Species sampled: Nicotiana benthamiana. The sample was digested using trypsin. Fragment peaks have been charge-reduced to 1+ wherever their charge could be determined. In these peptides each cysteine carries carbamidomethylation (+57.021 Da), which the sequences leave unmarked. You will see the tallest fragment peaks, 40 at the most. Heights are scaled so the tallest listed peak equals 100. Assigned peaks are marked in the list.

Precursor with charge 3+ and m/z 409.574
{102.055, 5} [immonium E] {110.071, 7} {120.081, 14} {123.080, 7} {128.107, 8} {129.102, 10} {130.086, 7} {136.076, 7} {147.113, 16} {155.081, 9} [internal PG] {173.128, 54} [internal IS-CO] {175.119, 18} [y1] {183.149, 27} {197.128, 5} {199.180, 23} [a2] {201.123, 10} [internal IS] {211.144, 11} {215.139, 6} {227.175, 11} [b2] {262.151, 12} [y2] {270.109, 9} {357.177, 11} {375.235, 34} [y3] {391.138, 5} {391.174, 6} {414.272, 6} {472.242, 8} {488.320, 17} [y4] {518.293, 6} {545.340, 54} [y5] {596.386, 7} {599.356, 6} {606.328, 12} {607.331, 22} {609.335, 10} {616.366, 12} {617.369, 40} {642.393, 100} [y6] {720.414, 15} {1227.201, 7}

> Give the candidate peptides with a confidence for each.
LIESAAPGIISR (very strong)

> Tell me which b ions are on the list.
b2.

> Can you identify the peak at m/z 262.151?
You are looking at y2 at m/z 262.151, which corresponds to the last 2 residues (SR), charge 1+.

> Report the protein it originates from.
ATP synthase subunit alpha, chloroplastic (atpA, Q3C1H4, Nicotiana sylvestris), residues 129 to 140; number of other genes with the same peptide: 1.